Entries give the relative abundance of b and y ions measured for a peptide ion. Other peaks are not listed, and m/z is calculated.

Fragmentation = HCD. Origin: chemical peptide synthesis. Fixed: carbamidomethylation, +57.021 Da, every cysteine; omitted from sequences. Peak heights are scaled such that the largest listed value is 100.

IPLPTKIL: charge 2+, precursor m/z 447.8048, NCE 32
• 132.102 <6> = y1
• 211.144 <63> = b2
• 245.186 <4> = y2
• 286.194 <12> = y5++
• 324.228 <5> = b3
• 325.715 <5> = b6++
• 342.736 <2> = y6++
• 373.281 <12> = y3
• 382.257 <1> = b7++
• 391.263 <20> = y7++
• 474.329 <5> = y4
• 522.329 <1> = b5
• 571.381 <100> = y5
• 650.424 <12> = b6
• 684.465 <16> = y6
• 763.508 <2> = b7
• 781.518 <10> = y7

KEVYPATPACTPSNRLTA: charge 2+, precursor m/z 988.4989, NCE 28
• 258.145 <21> = b2
• 357.213 <34> = b3
• 520.277 <100> = b4
• 594.296 <6> = y11++
• 617.329 <4> = b5
• 644.819 <6> = y12++
• 688.366 <12> = b6
• 728.864 <40> = y14++
• 758.416 <25> = y7
• 789.414 <48> = b7
• 810.396 <28> = y15++
• 836.909 <4> = b15++
• 859.463 <7> = y8
• 859.930 <3> = y16++
• 893.451 <6> = b16++
• 943.975 <12> = b17++
• 957.504 <4> = b9
• 1019.494 <8> = y9
• 1090.531 <6> = y10
• 1187.584 <95> = y11
• 1218.582 <4> = b11
• 1288.631 <19> = y12
• 1359.669 <8> = y13
• 1456.721 <62> = y14
• 1619.785 <4> = y15

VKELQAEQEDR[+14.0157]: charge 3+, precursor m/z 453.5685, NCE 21
• 189.135 <5> = y1
• 228.171 <10> = b2
• 281.135 <15> = y4++
• 299.682 <16> = b5++
• 304.162 <15> = y2
• 335.200 <12> = b6++
• 345.656 <8> = y5++
• 357.213 <4> = b3
• 381.175 <18> = y6++
• 399.721 <28> = b7++
• 433.204 <51> = y3
• 445.204 <11> = y7++
• 463.751 <10> = b8++
• 470.297 <9> = b4
• 501.746 <2> = y8++
• 528.272 <3> = b9++
• 561.263 <100> = y4
• 566.267 <5> = y9++
• 598.356 <22> = b5
• 630.315 <26> = y10++
• 669.393 <24> = b6
• 690.305 <24> = y5
• 761.342 <22> = y6
• 798.436 <14> = b7
• 926.494 <1> = b8

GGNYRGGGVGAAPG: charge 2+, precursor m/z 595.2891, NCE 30
• 173.092 <100> = y2
• 244.129 <9> = y3
• 438.210 <2> = b10++
• 473.728 <5> = b11++
• 509.247 <2> = b12++
• 548.258 <1> = b5
• 818.390 <3> = b9
• 875.412 <3> = b10
• 946.449 <14> = b11
• 1017.486 <67> = b12

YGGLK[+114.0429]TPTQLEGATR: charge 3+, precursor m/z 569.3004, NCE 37
• 175.119 <20> = y1
• 221.092 <28> = b2
• 276.167 <7> = y2
• 278.114 <39> = b3
• 347.204 <7> = y3
• 391.198 <6> = b4
• 404.225 <92> = y4
• 466.745 <1> = b8++
• 486.759 <6> = y9++
• 533.268 <100> = y5
• 537.283 <2> = y10++
• 633.336 <12> = b5
• 646.352 <80> = y6
• 734.383 <19> = b6
• 774.410 <40> = y7
• 831.436 <3> = b7
• 875.458 <22> = y8
• 932.484 <3> = b8
• 972.511 <71> = y9
• 1060.542 <4> = b9
• 1073.559 <19> = y10
• 1315.696 <2> = y11

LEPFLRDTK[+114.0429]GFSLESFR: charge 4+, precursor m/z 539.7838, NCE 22
• 243.134 <24> = b2
• 409.219 <4> = y3
• 486.761 <4> = b8++
• 538.262 <8> = y4
• 540.291 <43> = b13+++
• 638.667 <100> = y15+++
• 651.346 <4> = y5
• 681.681 <1> = y16+++
• 738.378 <4> = y6
• 753.391 <2> = b12++
• 835.436 <3> = y13++
• 908.971 <1> = y14++
• 942.468 <2> = y8

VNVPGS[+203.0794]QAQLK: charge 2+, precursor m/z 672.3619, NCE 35
• 147.113 <1> = y1
• 214.119 <100> = b2
• 260.197 <2> = y2
• 313.187 <10> = b3
• 388.255 <5> = y3
• 459.293 <12> = y4
• 587.351 <4> = y5
• 1031.537 <13> = y8

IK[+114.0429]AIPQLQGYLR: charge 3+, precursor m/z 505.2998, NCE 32
• 175.119 <16> = y1
• 270.679 <1> = b4++
• 288.203 <6> = y2
• 318.677 <3> = y5++
• 319.205 <10> = b5++
• 356.229 <6> = b2
• 375.219 <3> = y6++
• 383.235 <6> = b6++
• 427.266 <25> = b3
• 439.777 <1> = b7++
• 451.266 <8> = y3
• 487.775 <7> = y8++
• 508.288 <98> = y4
• 540.350 <100> = b4
• 636.346 <100> = y5
• 749.430 <54> = y6
• 765.462 <49> = b6
• 877.489 <6> = y7
• 878.546 <7> = b7
• 974.542 <2> = y8

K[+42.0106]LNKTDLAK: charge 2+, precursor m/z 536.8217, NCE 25
• 147.113 <78> = y1
• 218.150 <41> = y2
• 284.197 <20> = b2
• 331.234 <72> = y3
• 395.227 <4> = y7++
• 398.240 <12> = b3
• 428.250 <5> = b7++
• 463.769 <6> = b8++
• 547.309 <22> = y5
• 675.404 <11> = y6
• 742.409 <89> = b6
• 789.446 <83> = y7
• 855.493 <48> = b7
• 902.531 <18> = y8
• 926.531 <100> = b8